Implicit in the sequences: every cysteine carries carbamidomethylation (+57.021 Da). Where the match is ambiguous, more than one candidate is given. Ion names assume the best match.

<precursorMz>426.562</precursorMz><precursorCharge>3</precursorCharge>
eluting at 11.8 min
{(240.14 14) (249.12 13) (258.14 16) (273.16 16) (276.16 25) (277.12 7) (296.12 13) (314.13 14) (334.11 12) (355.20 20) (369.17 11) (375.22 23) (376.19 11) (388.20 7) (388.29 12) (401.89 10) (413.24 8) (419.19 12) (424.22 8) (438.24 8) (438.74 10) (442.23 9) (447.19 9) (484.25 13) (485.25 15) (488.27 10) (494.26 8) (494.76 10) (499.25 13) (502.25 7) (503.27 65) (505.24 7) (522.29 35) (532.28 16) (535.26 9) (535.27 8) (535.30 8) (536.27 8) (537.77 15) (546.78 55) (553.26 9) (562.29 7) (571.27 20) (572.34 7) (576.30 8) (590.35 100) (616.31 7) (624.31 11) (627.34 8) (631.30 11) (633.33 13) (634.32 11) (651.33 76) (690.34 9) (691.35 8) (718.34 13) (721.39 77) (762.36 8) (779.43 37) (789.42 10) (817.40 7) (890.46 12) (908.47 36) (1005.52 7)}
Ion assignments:
ion	m/z
y2 +EK	276.16
y3 +V	375.22
y4 +F	522.29
y5 +E	651.33
y6 +K	779.43
y7 +E	908.47
y8 +P	1005.52
y8²⁺	503.27
y9²⁺ +S	546.78
b3 +GKS	273.16
b5 +PE	499.25
b6 +K	627.34
y2-H2O	258.14
y5-H2O	633.33
y7-H2O	890.46
y8-H2O²⁺	494.26
y9-H2O²⁺	537.77
int. SPE-H2O	296.12
int. SPE	314.13
int. PEK	355.20
int. EFV	376.19
int. KSPE	442.23
int. PEKEF	631.30
Best hit: GKSPEKEFVEK
Confidence: 0.99
Mods: none
Formula: C57H92N14O19
Theoretical neutral mass: 1276.6663 Da
Backbone bonds with an ion: 8 of 10
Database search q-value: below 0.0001
Observed mass: 1276.664 Da
Residues the ladder does not order: G1-K2, E10-K11

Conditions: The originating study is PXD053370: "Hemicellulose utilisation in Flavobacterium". The specimen is from Flavobacterium sp. F52. Conditions of this sample: strain: DSM2064 (UW101); material: whole cells; medium: minimal A medium with xyloglucan. Enzyme used for proteolysis: trypsin. MS instrument: Orbitrap Fusion.